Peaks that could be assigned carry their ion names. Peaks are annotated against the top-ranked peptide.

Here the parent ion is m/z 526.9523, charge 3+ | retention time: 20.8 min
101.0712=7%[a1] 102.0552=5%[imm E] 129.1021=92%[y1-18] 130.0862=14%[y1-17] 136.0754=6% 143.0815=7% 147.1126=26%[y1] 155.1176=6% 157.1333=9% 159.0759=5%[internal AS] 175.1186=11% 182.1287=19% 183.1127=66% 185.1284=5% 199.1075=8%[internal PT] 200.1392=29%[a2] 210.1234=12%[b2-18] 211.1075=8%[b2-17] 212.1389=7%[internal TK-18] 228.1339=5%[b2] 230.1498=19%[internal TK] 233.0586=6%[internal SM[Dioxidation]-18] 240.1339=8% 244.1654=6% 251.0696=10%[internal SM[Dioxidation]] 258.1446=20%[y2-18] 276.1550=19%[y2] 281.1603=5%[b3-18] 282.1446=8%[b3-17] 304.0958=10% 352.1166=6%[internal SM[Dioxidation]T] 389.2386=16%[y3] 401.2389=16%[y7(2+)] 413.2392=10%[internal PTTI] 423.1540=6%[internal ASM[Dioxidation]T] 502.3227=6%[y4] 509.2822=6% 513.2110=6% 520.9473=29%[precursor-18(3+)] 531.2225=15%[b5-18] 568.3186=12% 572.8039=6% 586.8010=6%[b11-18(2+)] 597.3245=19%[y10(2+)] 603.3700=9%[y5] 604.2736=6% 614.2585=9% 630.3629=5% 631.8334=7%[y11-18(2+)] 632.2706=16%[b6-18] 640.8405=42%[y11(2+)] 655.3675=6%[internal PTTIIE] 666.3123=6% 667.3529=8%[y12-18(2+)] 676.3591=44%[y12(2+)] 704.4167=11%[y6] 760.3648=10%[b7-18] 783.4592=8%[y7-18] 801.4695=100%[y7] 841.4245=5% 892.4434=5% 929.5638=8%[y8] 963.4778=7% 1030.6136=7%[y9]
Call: QVASM[Dioxidation]TKPTTIIEK
P(correct): 90%
Runners-up: none in contention
Calculated mass: 1577.8335 Da
Intensity explained: 76%
Backbone bonds with an ion: 12 of 13
Protein match: Fatty acid-binding protein, heart (FABP3, P05413)
Location: 32-45
Taxon: Homo sapiens

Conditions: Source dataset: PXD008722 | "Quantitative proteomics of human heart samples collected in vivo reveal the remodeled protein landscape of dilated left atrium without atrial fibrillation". The biological material was derived from Homo sapiens. Experimental condition: material: right atrium biopsy; clinical group: mitral valve regurgitation; fraction: 1. The enzyme used for digestion was trypsin. The peptide ions were fragmented by HCD; the mass spectrometer was Q Exactive.